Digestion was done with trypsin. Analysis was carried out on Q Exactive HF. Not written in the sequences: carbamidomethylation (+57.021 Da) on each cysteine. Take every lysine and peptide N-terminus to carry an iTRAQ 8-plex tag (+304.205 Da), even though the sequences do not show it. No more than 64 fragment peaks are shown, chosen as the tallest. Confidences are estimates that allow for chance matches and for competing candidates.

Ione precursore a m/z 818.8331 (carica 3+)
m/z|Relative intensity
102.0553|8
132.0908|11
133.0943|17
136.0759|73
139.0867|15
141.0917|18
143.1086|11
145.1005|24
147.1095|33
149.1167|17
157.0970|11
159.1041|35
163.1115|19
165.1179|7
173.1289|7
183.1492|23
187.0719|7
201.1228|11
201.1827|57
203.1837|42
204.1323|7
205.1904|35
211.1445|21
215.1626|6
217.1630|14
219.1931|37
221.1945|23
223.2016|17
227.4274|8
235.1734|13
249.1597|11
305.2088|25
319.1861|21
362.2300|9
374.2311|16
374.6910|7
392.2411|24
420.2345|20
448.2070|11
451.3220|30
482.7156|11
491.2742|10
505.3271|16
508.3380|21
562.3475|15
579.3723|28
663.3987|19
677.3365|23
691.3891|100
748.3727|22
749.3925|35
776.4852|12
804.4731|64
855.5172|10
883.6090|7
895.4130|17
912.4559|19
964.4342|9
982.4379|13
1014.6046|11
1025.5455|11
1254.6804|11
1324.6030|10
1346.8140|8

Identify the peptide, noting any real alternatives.
SLGEIPIVESEIKK (99%)

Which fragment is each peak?
immonium E 102.0553, cleaved tag 305.2088, b1 392.2411, y1 451.3220, b2 505.3271, b3 562.3475, a4 663.3987, b4 691.3891, b5 804.4731, y2 883.6090, b7 1014.6046
Another precursor seems to contribute: GEADAM[+15.9949]SLDGGYLYIAGK, charge 3, m/z 819.09; its peaks: b2 491.2742, y2 508.3380, y3 579.3723, b4 677.3365, b5 748.3727, y5 855.5172, b6 895.4130, b7 982.4379